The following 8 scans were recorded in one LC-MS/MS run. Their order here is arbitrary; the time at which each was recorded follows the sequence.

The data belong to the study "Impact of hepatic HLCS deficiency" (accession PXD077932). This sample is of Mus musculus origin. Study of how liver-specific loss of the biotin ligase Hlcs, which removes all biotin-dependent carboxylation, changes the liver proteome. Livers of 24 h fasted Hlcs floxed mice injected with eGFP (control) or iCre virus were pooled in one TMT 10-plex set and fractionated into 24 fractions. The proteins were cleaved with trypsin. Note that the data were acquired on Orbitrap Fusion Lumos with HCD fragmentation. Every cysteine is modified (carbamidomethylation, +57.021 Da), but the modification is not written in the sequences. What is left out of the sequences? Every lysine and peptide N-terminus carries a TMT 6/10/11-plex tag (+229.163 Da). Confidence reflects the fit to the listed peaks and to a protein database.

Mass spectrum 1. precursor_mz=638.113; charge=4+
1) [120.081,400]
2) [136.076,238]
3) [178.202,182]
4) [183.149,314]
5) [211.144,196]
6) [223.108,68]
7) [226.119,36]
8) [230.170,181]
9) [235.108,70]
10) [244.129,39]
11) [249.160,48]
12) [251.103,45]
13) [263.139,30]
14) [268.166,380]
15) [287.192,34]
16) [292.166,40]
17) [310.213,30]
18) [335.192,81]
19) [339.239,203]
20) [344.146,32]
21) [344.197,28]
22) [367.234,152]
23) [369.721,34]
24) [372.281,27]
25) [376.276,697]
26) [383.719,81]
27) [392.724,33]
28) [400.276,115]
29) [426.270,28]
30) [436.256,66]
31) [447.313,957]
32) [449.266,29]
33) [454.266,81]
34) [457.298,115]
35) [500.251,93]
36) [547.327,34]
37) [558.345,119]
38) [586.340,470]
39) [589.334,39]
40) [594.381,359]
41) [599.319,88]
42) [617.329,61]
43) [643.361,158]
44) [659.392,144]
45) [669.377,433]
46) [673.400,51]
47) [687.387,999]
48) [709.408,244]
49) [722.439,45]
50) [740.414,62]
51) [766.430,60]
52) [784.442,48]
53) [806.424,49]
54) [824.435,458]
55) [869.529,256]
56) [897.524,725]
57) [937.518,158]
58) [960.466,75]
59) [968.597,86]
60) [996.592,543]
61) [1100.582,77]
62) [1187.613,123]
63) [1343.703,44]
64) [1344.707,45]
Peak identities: y1 (376.276); y2 (447.313); y3 (594.381); y4 (709.408); y5 (824.435); y6 (937.518); y7 (1100.582); y8 (1187.613); y10 (1343.703); b1 (287.192); b2 (400.276); b3 (457.298); b4 (586.340); b5 (687.387); b6 (784.442); b7 (897.524); b8 (996.592); y5-18 (806.424); b5-18 (669.377); b6-18 (766.430); a2 (372.281); a4 (558.345); a5 (659.392); a7 (869.529); a8 (968.597); PI-28 internal (183.149); PI internal (211.144); SY-28 internal (223.108); GVS-18 internal (226.119); GVS internal (244.129); SY internal (251.103); PLG internal (268.166); PIV internal (310.213); IDD internal (344.146); VPLG internal (367.234); PLGVS internal (454.266); PLGVSY internal (617.329); imm. F (120.081); imm. Y (136.076); cleaved tag (230.170); y10 isotope (1344.707)
Top hit: GIGETPIVPLGVSYIDDFAK
Confidence: confident, 99%
Could also be: none
tR = 76.2 min

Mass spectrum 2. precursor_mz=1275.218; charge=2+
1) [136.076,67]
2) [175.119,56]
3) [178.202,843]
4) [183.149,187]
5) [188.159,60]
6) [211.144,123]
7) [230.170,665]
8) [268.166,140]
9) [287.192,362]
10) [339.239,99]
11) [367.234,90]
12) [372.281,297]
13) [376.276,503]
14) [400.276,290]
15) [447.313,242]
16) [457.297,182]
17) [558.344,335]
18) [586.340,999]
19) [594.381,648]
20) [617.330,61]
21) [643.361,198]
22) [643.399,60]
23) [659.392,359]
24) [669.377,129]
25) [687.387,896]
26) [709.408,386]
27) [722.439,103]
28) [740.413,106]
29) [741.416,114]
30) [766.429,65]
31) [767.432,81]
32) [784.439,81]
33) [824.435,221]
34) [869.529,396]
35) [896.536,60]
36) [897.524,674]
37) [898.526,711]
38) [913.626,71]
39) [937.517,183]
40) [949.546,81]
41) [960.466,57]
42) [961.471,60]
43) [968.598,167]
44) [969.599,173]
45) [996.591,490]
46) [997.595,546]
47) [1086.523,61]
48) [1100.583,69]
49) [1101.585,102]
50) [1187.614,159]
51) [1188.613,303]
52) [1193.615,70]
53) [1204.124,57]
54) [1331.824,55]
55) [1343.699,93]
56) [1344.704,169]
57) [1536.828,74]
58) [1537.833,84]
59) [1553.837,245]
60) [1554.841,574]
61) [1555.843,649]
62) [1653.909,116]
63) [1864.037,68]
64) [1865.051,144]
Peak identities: y1 (376.276); y2 (447.313); y3 (594.381); y4 (709.408); y5 (824.435); y6 (937.517); y7 (1100.583); y8 (1187.614); y10 (1343.699); y12 (1553.837); b1 (287.192); b2 (400.276); b3 (457.297); b4 (586.340); b5 (687.387); b6 (784.439); b7 (897.524); b8 (996.591); y12-17 (1536.828); b5-18 (669.377); b6-18 (766.429); a2 (372.281); a4 (558.344); a5 (659.392); a7 (869.529); a8 (968.598); PI-28 internal (183.149); PI internal (211.144); PLG internal (268.166); VPLG internal (367.234); PLGVSY internal (617.330); imm. Y (136.076); cleaved tag (230.170); b7 isotope (898.526); a8 isotope (969.599); b8 isotope (997.595); y12-17 isotope (1537.833)
Top hit: GIGETPIVPLGVSYIDDFAK
Confidence: confident, 99%
Could also be: none
tR = 76.5 min

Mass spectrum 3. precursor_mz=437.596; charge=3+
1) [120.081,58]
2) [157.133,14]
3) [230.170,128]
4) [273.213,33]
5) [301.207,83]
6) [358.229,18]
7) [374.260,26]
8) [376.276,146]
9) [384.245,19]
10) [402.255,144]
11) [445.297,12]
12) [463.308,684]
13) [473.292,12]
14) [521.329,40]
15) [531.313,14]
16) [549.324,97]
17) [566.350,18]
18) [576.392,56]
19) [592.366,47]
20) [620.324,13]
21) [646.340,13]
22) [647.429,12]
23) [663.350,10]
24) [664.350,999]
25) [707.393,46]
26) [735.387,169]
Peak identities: y1 (376.276); y2 (463.308); y3 (576.392); y4 (647.429); b1 (301.207); b2 (402.255); b3 (549.324); b4 (664.350); b5 (735.387); y2-18 (445.297); b2-18 (384.245); b3-18 (531.313); b4-18 (646.340); a1 (273.213); a2 (374.260); a3 (521.329); a5 (707.393); imm. F (120.081); cleaved tag (230.170)
Top hit: ATFDAISK
Confidence: confident, 99%
Could also be: none
tR = 52.8 min

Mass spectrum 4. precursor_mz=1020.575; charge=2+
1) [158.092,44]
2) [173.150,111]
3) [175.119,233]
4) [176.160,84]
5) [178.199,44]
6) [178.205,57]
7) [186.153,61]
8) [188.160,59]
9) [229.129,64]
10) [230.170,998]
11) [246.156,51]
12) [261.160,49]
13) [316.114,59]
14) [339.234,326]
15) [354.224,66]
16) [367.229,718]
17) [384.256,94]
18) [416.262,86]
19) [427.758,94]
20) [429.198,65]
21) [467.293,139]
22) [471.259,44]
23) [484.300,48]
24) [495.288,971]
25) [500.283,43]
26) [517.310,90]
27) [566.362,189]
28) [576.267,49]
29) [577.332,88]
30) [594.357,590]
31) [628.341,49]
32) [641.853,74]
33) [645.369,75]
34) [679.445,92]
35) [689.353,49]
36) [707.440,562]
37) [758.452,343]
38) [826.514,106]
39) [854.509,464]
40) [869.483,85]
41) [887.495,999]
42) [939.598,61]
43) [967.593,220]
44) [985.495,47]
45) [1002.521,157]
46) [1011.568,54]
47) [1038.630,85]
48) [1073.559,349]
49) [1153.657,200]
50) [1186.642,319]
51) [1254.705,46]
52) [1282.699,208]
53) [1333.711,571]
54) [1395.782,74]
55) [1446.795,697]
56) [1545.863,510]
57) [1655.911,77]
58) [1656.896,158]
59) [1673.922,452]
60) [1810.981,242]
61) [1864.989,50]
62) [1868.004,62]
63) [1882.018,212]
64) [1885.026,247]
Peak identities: y1 (175.119); y2 (246.156); y4 (416.262); y5 (517.310); y6 (645.369); y7 (758.452); y8 (887.495); y9 (1002.521); y10 (1073.559); y11 (1186.642); y12 (1333.711); y13 (1446.795); y14 (1545.863); y15 (1673.922); b1 (367.229); b2 (495.288); b3 (594.357); b4 (707.440); b5 (854.509); b6 (967.593); b7 (1038.630); b8 (1153.657); b8^2 (577.332); b9 (1282.699); b9^2 (641.853); b10 (1395.782); y1-17 (158.092); y2-17 (229.129); y5-17 (500.283); y6-17 (628.341); y8-18 (869.483); y9-17 (985.495); y15-18 (1655.911); y15-17 (1656.896); a1 (339.234); a2 (467.293); a3 (566.362); a4 (679.445); a5 (826.514); a6 (939.598); a9 (1254.705); prec-18^2 (1011.568); LF internal (261.160); ADE internal (316.114); IADE internal (429.198); cleaved tag (230.170)
Top hit: HQVLFIADEIQTGLAR
Confidence: confident, 99%
Could also be: none
tR = 65.7 min

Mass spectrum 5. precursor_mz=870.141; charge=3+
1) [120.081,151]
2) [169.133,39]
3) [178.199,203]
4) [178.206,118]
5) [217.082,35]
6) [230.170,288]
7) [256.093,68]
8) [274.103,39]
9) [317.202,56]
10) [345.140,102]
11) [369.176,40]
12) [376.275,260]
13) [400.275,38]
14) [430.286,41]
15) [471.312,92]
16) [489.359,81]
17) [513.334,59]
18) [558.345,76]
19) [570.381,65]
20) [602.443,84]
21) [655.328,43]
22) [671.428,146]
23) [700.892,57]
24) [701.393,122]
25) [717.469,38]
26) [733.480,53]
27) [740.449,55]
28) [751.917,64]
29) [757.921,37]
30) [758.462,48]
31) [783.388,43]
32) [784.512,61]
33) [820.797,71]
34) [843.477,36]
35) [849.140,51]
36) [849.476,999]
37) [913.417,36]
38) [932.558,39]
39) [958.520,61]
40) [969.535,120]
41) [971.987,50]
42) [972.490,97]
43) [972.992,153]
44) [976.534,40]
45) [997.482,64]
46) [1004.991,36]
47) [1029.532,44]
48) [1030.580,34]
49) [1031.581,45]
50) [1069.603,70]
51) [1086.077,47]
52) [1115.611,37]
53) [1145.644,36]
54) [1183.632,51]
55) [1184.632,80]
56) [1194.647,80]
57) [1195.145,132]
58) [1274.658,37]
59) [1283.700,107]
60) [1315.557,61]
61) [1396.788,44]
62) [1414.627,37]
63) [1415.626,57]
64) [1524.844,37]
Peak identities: y1 (376.275); y2 (489.359); y3 (602.443); y4 (717.469); y6 (932.558); b1 (317.202); b2 (430.286); b3 (558.345); b4 (671.428); b5 (784.512); b7 (1030.580); b10^2 (700.892); cleaved tag (230.170)
Top hit: SLQLLMDRVDEM(+15.99)SQDIIK
Confidence: confident, 99%
Could also be: none
tR = 71.2 min

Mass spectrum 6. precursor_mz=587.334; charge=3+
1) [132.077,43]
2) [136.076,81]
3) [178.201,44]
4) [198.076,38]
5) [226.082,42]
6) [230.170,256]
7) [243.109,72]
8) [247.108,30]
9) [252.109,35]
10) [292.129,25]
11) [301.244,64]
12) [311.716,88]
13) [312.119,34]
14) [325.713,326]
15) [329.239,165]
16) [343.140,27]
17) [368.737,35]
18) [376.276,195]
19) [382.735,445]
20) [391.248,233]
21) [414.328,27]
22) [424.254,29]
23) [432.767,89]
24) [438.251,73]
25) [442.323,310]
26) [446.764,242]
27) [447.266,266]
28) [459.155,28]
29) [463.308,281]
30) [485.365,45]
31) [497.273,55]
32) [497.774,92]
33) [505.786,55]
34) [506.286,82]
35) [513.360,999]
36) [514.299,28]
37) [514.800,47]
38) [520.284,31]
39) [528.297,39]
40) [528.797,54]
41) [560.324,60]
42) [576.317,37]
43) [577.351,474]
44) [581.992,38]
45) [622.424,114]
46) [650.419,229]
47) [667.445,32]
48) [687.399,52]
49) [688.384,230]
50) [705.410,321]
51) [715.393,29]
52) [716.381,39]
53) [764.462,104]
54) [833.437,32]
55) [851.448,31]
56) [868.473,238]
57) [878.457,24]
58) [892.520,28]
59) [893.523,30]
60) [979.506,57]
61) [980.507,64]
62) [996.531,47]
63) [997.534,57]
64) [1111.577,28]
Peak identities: y1 (376.276); y2 (463.308); y3 (577.351); y4 (705.410); y5 (868.473); y6 (996.531); y10^2 (716.381); b1 (329.239); b2 (442.323); b3 (513.360); b4 (650.419); b4^2 (325.713); b5 (764.462); b5^2 (382.735); b6 (892.520); b6^2 (446.764); b7^2 (528.297); y3-17 (560.324); y4-18 (687.399); y4-17 (688.384); y5-17 (851.448); y6-17 (979.506); b6-17^2 (438.251); a1 (301.244); a2 (414.328); a3 (485.365); a4 (622.424); NQ internal (243.109); HN internal (252.109); QY internal (292.129); imm. Y (136.076); cleaved tag (230.170); b6^2 isotope (447.266); b6 isotope (893.523); y6-17 isotope (980.507); y6 isotope (997.534)
Top hit: VIAHNQYQNSK
Confidence: confident, 99%
Could also be: none
tR = 29.0 min

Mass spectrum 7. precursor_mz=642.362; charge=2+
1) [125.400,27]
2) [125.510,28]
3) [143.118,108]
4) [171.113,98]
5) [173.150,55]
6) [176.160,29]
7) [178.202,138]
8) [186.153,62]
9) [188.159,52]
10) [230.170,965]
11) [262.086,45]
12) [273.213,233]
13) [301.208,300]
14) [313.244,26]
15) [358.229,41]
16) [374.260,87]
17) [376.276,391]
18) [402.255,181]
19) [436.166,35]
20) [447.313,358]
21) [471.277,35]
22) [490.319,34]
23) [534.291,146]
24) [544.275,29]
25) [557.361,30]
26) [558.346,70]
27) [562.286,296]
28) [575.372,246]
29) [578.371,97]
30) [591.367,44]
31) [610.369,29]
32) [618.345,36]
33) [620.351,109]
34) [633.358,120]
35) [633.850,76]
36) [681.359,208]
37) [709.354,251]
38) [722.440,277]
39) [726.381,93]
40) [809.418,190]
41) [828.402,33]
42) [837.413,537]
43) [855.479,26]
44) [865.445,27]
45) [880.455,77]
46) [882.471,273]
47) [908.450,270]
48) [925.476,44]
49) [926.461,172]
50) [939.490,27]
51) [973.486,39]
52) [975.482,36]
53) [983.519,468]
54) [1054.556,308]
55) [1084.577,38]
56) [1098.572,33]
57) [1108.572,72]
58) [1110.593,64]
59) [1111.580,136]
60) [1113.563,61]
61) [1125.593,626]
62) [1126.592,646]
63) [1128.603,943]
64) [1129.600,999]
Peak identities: y1 (376.276); y2 (447.313); y3 (575.372); y4 (722.440); y5 (882.471); y6 (983.519); b1 (301.208); b2 (402.255); b3 (562.286); b4 (709.354); b5 (837.413); b6 (908.450); y3-18 (557.361); y3-17 (558.346); y5-17 (865.445); b3-18 (544.275); a1 (273.213); a2 (374.260); a3 (534.291); a4 (681.359); a5 (809.418); a6 (880.455); prec-18^2 (633.358); prec-17^2 (633.850); CFQ internal (436.166); cleaved tag (230.170)
Top hit: ATCFQAK
Confidence: confident, 99%
Could also be: none
tR = 36.4 min

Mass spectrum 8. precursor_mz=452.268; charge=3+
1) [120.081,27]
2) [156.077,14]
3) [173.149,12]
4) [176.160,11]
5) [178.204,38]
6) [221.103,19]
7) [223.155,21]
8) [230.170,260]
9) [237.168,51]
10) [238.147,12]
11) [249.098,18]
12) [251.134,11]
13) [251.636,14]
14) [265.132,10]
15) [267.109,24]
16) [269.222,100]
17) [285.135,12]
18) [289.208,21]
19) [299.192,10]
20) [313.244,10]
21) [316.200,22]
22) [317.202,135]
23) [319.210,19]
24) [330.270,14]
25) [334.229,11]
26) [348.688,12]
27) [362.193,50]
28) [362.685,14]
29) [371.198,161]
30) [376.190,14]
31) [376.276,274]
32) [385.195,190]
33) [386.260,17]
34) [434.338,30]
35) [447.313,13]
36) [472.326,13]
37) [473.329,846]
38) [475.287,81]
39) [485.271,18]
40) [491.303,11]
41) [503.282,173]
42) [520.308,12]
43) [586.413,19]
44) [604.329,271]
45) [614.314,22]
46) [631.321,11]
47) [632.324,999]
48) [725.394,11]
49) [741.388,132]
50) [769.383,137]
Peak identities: y1 (376.276); y2 (473.329); y2^2 (237.168); y3 (586.413); b1 (317.202); b2 (503.282); b3 (632.324); b4 (769.383); b4^2 (385.195); b2-18 (485.271); b3-18 (614.314); b4-18^2 (376.190); a1 (289.208); a2 (475.287); a3 (604.329); a4 (741.388); EH-18 internal (249.098); EH internal (267.109); cleaved tag (230.170)
Top hit: SWEHIPK
Confidence: confident, 99%
Could also be: none
tR = 45.8 min